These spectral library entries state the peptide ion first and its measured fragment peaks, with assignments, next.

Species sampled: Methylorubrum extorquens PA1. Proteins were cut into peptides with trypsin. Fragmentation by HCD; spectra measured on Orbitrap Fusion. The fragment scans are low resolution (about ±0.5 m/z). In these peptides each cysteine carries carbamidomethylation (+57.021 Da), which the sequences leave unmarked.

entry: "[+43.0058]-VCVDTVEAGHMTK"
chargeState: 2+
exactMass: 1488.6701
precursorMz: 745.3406
mz: [115.20, 133.14, 136.12, 141.18, 143.23, 147.09, 169.06, 212.12, 226.94, 232.15, 258.32, 260.00, 284.22, 284.99, 285.95, 303.10, 311.16, 331.07, 375.34, 379.23, 396.32, 402.22, 403.14, 409.03, 434.63, 460.24, 466.13, 476.38, 487.29, 489.73, 494.98, 514.41, 516.03, 536.48, 542.52, 549.99, 556.51, 569.45, 573.25, 574.44, 580.13, 583.28, 589.75, 595.00, 598.61, 599.42, 618.39, 622.35, 628.79, 629.92, 644.38, 645.30, 652.22, 656.18, 659.40, 660.21, 661.60, 674.51, 699.59, 704.11, 715.01, 716.57, 724.32, 727.07, 728.20, 737.14, 755.43, 773.52, 784.30, 816.49, 817.55, 818.50, 819.71, 841.49, 845.20, 851.79, 854.40, 855.75, 859.32, 867.18, 867.92, 872.53, 906.61, 907.50, 917.44, 924.50, 970.66, 973.67, 974.48, 975.44, 1032.87, 1070.79, 1088.59, 1089.50, 1094.55, 1160.07, 1187.85, 1195.61, 1196.74, 1222.69]
intensity: [20, 29, 53, 22, 40, 15, 29, 39, 25, 28, 13, 35, 25, 14, 21, 90, 29, 13, 17, 15, 14, 41, 22, 15, 17, 19, 16, 21, 15, 15, 16, 23, 12, 21, 15, 22, 21, 17, 16, 21, 18, 16, 16, 35, 99, 41, 24, 27, 13, 19, 65, 15, 20, 16, 28, 15, 13, 37, 15, 13, 30, 26, 24, 34, 13, 35, 20, 70, 14, 13, 33, 15, 12, 14, 20, 27, 18, 20, 13, 17, 17, 27, 21, 15, 19, 13, 21, 45, 13, 15, 20, 16, 100, 20, 17, 15, 43, 15, 16, 12]
ion: ["a1", null, null, null, "b1", "y1", null, null, null, null, null, null, null, null, null, "b2", null, null, null, "y3", null, "b3", null, null, null, null, null, null, null, null, null, null, null, null, null, null, null, null, "y5", null, null, null, null, null, null, null, "b5", null, null, null, "y6", "y6 isotope", null, null, null, null, null, "y12++", null, null, null, null, null, null, null, null, null, "y7", null, null, null, null, null, null, null, null, null, null, null, null, null, "y8", null, null, "b8", null, null, "y9", null, null, null, null, "y10", "y10 isotope", null, null, "y11", null, null, null]
Certainty: fairly high, 90%

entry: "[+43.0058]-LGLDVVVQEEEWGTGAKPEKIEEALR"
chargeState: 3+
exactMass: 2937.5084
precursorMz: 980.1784
mz: [129.30, 143.12, 157.02, 169.08, 171.19, 175.02, 184.99, 187.21, 214.10, 215.10, 256.17, 258.20, 286.13, 299.28, 310.14, 327.23, 348.09, 385.28, 399.20, 427.28, 436.42, 439.22, 442.15, 443.11, 470.14, 485.70, 488.17, 498.18, 499.12, 524.83, 533.89, 541.26, 542.34, 613.48, 617.35, 640.46, 671.16, 685.10, 745.29, 750.03, 768.26, 789.78, 800.28, 822.28, 838.39, 843.35, 871.85, 883.35, 900.09, 907.89, 960.55, 961.79, 964.71, 968.86, 972.41, 973.06, 973.70, 974.61, 983.63, 1036.90, 1037.65, 1038.67, 1058.58, 1084.00, 1084.82, 1092.38, 1093.41, 1100.97, 1101.67, 1112.77, 1113.77, 1115.45, 1120.10, 1133.72, 1141.22, 1150.49, 1151.25, 1155.92, 1190.97, 1192.13, 1192.96, 1200.00, 1200.77, 1202.31, 1240.55, 1249.79, 1250.58, 1284.69, 1299.27, 1306.99, 1307.73, 1308.42, 1341.85, 1344.51, 1357.95, 1365.24, 1393.05, 1451.58, 1471.63, 1596.57]
intensity: [15, 6, 11, 5, 8, 4, 4, 4, 39, 5, 4, 6, 20, 4, 5, 10, 6, 8, 13, 5, 4, 4, 37, 17, 8, 6, 5, 7, 5, 4, 3, 28, 5, 9, 8, 5, 5, 5, 15, 4, 5, 11, 3, 5, 5, 12, 9, 4, 4, 10, 7, 4, 6, 5, 23, 6, 4, 7, 4, 36, 22, 6, 5, 13, 12, 17, 26, 18, 27, 4, 4, 4, 3, 3, 4, 100, 36, 10, 5, 8, 3, 59, 43, 4, 4, 22, 15, 3, 5, 19, 12, 5, 4, 3, 3, 4, 6, 4, 3, 4]
ion: [null, null, "b1", null, null, "y1", null, null, "b2", null, null, null, null, "a3", null, "b3", null, null, null, null, null, null, "b4", null, null, null, "y4", null, null, null, null, "b5", "b5 isotope", null, "y5", "b6", null, null, null, null, null, null, null, null, null, "y15++", "y23+++", null, null, "y16++", null, null, null, null, "y17++", null, null, null, null, "y18++", null, null, null, null, null, null, null, "y19++", null, null, null, null, null, null, null, "y20++", null, null, null, null, null, "y21++", null, null, null, null, null, null, null, "y23++", null, null, null, null, null, null, null, null, null, null]
Certainty: fairly high, 85%

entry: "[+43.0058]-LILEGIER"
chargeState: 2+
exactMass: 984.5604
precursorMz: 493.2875
mz: [120.13, 129.23, 130.22, 157.07, 158.22, 169.17, 171.24, 175.10, 187.14, 199.25, 200.27, 215.17, 225.09, 227.16, 228.18, 234.93, 241.25, 242.23, 243.16, 269.25, 270.09, 271.11, 286.12, 287.12, 300.19, 304.23, 314.45, 317.09, 335.19, 340.43, 353.22, 356.22, 358.82, 371.94, 383.32, 384.44, 385.40, 392.98, 395.32, 397.23, 413.23, 417.18, 420.19, 433.30, 439.30, 440.08, 457.42, 468.84, 474.25, 475.16, 475.80, 484.66, 485.64, 568.74, 585.35, 586.38, 603.39, 604.37, 680.42, 681.37, 699.49, 700.30, 716.47, 717.48, 718.46, 726.53, 829.58, 830.65]
intensity: [1, 45, 1, 46, 3, 1, 1, 14, 1, 19, 1, 5, 2, 15, 1, 1, 2, 4, 7, 3, 50, 3, 1, 2, 2, 6, 1, 1, 1, 3, 1, 3, 6, 2, 10, 1, 2, 1, 1, 2, 2, 5, 2, 2, 1, 1, 6, 2, 65, 12, 2, 1, 1, 1, 8, 4, 69, 6, 2, 2, 2, 1, 100, 23, 2, 1, 22, 7]
ion: [null, "a1", null, "b1", null, null, null, "y1", null, null, null, null, null, null, null, null, null, "a2", null, null, "b2", null, null, null, null, "y2", null, null, null, null, null, null, "y6++", null, "b3", "b3 isotope", null, null, null, null, null, "y3", null, null, null, null, null, null, "y4", "y4 isotope", null, null, null, null, "y5-H2O", null, "y5", "y5 isotope", null, null, null, null, "y6", "y6 isotope", null, null, "y7", "y7 isotope"]
Certainty: fairly high, 90%

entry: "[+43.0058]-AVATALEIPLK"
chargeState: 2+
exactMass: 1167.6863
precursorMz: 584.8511
mz: [115.10, 120.20, 127.10, 129.15, 130.11, 143.07, 147.09, 155.18, 171.18, 173.11, 183.11, 185.25, 186.13, 211.26, 214.10, 215.08, 218.09, 226.22, 229.16, 242.27, 243.22, 251.19, 254.09, 260.24, 264.60, 268.16, 272.16, 285.14, 286.23, 297.07, 300.35, 314.22, 319.72, 323.09, 325.30, 329.14, 339.19, 340.14, 341.05, 357.14, 358.14, 368.12, 369.33, 386.32, 396.51, 399.20, 409.89, 411.33, 415.33, 424.21, 427.44, 434.04, 435.40, 437.49, 439.24, 440.05, 442.84, 443.82, 452.42, 457.20, 469.34, 470.32, 471.28, 484.53, 486.16, 503.18, 510.47, 517.24, 518.85, 520.22, 528.36, 532.92, 538.40, 551.87, 566.44, 567.52, 570.43, 571.28, 575.99, 581.39, 599.43, 600.50, 621.10, 661.83, 682.61, 699.14, 712.61, 713.55, 715.32, 749.21, 782.48, 783.63, 784.54, 878.47, 884.53, 885.44, 937.59, 938.69, 955.61, 956.56]
intensity: [12, 5, 4, 7, 5, 10, 9, 4, 7, 6, 4, 6, 7, 4, 62, 8, 4, 3, 3, 6, 4, 3, 9, 6, 3, 4, 3, 33, 6, 5, 2, 3, 4, 2, 5, 3, 4, 4, 4, 100, 12, 46, 6, 9, 5, 2, 4, 5, 3, 3, 6, 6, 3, 3, 31, 6, 3, 3, 3, 15, 23, 26, 5, 3, 9, 2, 3, 3, 8, 3, 3, 2, 4, 2, 3, 9, 4, 5, 7, 3, 18, 4, 2, 2, 3, 5, 36, 6, 3, 2, 3, 28, 9, 2, 29, 8, 5, 4, 21, 6]
ion: ["b1", null, null, null, null, null, "y1", null, null, null, null, null, "a2", null, "b2", null, null, null, null, null, null, null, null, "y2", null, null, null, "b3", null, null, null, null, null, null, null, null, "y3-H2O", null, null, "y3", "y3 isotope", "b4-H2O", null, "b4", null, null, null, null, null, null, null, null, null, null, "b5-H2O", "b5-H2O isotope", null, null, null, "b5", "y9-H2O++", "y4", "y4 isotope", null, null, null, null, null, "y10-H2O++", null, null, null, null, null, null, null, null, null, null, "y5-H2O", "y5", "y5 isotope", null, null, null, null, "y6", "y6 isotope", null, null, null, "y7", "y7 isotope", null, "y8", "y8 isotope", "y9-H2O", "y9-H2O isotope", "y9", "y9 isotope"]
Certainty: fairly high, 90%